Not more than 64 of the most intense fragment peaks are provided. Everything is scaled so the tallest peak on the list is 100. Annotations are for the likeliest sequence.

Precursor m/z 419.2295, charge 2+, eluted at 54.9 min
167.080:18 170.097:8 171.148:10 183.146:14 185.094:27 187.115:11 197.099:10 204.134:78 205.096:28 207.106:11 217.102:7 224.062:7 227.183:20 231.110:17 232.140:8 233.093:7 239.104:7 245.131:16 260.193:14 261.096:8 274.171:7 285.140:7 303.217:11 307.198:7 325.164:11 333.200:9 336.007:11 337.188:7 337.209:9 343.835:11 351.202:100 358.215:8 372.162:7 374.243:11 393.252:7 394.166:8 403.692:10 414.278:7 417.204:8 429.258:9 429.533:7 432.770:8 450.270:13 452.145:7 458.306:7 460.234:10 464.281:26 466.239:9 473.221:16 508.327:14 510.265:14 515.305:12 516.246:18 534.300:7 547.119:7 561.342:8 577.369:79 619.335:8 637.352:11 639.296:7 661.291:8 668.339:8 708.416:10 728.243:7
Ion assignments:
204.134,y2
233.093,a2
351.202,y3
358.215,int. MLL
374.243,int. LLF
464.281,y4
577.369,y5
708.416,y6
Best candidate: EMLLFGK - near certain, 98%
Mods: none
Calculated mass: 836.4466 Da
Explained intensity: 35%
Bonds covered: 5 of 6
Peptide ends: one end was not made by the enzyme

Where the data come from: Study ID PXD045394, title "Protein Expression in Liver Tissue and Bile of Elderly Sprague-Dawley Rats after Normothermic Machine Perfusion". Organism: Rattus norvegicus. The study asks how donor age affects liver graft quality during normothermic ex vivo machine perfusion. Livers from 3- and 12-month-old rats were either perfused for 6 hours at 37 °C or kept in static cold storage as reference (6 per group). Liver tissue and bile after perfusion were analysed by label-free proteomics. Conditions of this sample: strain: Sprague-Dawley; material: liver tissue. Enzyme: trypsin. Instrument: impact II.